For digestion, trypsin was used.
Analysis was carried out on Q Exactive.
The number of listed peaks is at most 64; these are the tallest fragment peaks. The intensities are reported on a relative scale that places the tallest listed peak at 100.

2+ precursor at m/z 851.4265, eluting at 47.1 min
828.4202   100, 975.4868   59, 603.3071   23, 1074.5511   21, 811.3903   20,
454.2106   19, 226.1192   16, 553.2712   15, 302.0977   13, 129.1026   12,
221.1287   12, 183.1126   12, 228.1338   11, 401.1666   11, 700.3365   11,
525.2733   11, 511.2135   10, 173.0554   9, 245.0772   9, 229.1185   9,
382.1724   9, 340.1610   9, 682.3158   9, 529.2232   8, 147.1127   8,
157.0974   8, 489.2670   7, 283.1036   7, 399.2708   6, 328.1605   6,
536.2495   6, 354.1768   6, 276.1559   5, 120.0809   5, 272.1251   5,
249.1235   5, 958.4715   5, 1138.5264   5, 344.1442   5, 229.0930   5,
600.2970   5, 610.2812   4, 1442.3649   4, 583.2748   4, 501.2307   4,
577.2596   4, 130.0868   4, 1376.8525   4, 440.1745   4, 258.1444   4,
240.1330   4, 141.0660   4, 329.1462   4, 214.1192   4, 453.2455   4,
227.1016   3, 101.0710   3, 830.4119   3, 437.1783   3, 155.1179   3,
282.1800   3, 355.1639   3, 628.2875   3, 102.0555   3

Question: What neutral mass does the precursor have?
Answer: 1700.838 Da. Working: subtract the proton mass 1.00728 from the m/z, then multiply by 2.

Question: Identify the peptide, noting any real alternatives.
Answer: AGVGDEVVFPQNNVEK - 99%

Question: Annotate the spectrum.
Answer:
101.0710  a2
102.0555  Imm-E
120.0809  Imm-F
129.1026  y1-H2O
130.0868  y1-NH3
147.1127  y1
157.0974  internal GV
173.0554  internal GD
214.1192  internal NV
226.1192  internal PQ
228.1338  b3
229.0930  internal NN
229.1185  internal EV
245.0772  internal DE
258.1444  y2-H2O
272.1251  internal VGD
276.1559  y2
302.0977  internal GDE
328.1605  internal NNV
329.1462  internal GVGD
340.1610  internal PQN
344.1442  internal DEV
382.1724  b5-H2O
401.1666  internal VGDE
489.2670  y4
501.2307  a6
511.2135  b6-H2O
529.2232  b6
553.2712  internal PQNNV
600.2970  a7
603.3071  y5
610.2812  b7-H2O
628.2875  b7
682.3158  internal PQNNVE
700.3365  y12-H2O^2
811.3903  y7-NH3
828.4202  y7
958.4715  y8-NH3
975.4868  y8
1074.5511  y9

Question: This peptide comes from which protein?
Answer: ATP-grasp domain protein (TPHV1_70076, A0A0B7GXG9, Treponema phagedenis), residues 370 to 385; the same sequence is also encoded elsewhere (other genes: 1).

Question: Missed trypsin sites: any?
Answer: No missed cleavages.